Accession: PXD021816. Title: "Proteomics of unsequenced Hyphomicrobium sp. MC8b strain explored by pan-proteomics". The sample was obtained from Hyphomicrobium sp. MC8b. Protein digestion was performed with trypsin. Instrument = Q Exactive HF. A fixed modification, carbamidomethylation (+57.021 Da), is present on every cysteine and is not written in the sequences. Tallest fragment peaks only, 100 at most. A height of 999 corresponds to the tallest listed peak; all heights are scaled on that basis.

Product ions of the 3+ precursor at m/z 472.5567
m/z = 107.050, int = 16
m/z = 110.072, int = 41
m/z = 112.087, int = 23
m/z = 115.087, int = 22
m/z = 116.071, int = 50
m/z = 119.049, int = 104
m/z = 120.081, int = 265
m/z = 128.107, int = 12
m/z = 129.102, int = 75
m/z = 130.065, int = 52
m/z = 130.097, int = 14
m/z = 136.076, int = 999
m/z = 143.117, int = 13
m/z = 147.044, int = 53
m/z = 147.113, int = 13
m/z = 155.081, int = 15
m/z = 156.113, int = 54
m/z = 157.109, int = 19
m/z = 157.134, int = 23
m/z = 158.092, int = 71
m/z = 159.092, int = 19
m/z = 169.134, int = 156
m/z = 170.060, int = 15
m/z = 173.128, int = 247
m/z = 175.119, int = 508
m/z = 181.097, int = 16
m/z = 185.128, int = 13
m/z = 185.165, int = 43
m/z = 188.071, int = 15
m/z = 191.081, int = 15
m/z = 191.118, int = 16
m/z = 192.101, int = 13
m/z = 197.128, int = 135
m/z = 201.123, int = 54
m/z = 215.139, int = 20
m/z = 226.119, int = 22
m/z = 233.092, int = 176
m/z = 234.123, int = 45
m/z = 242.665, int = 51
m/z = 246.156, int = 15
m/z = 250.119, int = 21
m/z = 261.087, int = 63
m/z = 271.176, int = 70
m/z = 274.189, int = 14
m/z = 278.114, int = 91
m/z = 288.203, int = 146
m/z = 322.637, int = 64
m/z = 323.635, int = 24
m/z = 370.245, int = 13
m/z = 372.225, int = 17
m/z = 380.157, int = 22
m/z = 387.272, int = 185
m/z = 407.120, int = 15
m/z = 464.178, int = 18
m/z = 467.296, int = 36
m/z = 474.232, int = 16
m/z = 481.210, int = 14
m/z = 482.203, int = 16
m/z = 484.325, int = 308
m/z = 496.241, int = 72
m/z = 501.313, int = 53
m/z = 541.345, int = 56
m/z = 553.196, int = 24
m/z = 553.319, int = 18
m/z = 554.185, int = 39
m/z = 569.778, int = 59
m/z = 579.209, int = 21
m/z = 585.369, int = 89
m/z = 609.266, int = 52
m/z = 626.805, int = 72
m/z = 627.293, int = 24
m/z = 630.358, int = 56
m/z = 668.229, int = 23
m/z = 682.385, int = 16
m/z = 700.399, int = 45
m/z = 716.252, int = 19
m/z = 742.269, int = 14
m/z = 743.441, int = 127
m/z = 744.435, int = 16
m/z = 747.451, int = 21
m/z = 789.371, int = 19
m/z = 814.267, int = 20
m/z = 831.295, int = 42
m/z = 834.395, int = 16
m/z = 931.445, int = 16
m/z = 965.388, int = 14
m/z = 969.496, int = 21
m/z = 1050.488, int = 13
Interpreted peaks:
| m/z | ion |
|---|---|
| 136.076 | Imm-Y |
| 175.119 | y1 |
| 484.325 | y4 |
| 120.081 | Imm-F |
| 387.272 | y3 |
| 169.134 | int. PV-CO |
| 288.203 | y2 |
| 197.128 | int. PV |
| 278.114 | b2 |
| 585.369 | y5 |
| 626.805 | y11++ |
| 496.241 | y9++ |
| 158.092 | y1-NH3 |
| 271.176 | y2-NH3 |
| 261.087 | b2-NH3 |
| 569.778 | y10++ |
| 242.665 | y4++ |
| 700.399 | y6 |
| 831.295 | b7 |
| 467.296 | y4-NH3 |
| 112.087 | Imm-R-NH3 |
| 250.119 | a2 |
| 814.267 | b7-NH3 |
| 157.109 | y1-H2O |
| 682.385 | y6-H2O |
| 407.120 | int. PGD[Cation:Na]D |
| 155.081 | int. PG |
| 370.245 | y3-NH3 |
Assignment: YNFPGDDTPVIR plus a sodium ion in place of a proton (+21.982 Da), site not determined
Confidence: very likely